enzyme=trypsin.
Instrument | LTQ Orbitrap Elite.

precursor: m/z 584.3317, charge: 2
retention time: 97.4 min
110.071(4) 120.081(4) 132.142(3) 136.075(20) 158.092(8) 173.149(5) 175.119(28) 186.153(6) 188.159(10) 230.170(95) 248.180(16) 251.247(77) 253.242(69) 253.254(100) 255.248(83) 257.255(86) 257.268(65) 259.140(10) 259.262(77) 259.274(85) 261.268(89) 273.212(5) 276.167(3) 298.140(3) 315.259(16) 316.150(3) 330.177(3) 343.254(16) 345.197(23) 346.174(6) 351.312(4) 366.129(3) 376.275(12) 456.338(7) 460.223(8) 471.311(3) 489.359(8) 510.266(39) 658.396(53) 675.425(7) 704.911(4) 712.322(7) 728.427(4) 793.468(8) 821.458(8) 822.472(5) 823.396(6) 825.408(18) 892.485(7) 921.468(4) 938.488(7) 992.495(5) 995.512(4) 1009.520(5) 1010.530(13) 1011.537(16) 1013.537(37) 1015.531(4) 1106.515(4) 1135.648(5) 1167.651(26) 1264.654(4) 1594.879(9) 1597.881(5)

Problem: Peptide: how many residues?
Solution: The peptide is 8 residues long.

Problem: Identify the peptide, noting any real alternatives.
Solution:
#1 [+229.1629]-ILSDYATR: very strong

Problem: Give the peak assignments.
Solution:
y1	175.119
y2	276.167
y4	510.266
y6	712.322
y7	825.408
b1	343.254
b2	456.338
b4	658.396
b5	821.458
y1-NH3	158.092
y2-NH3	259.140
y3-NH3	330.177
a1	315.259
a5	793.468
precursor	1167.651
imm. Y	136.075
intact tag	230.170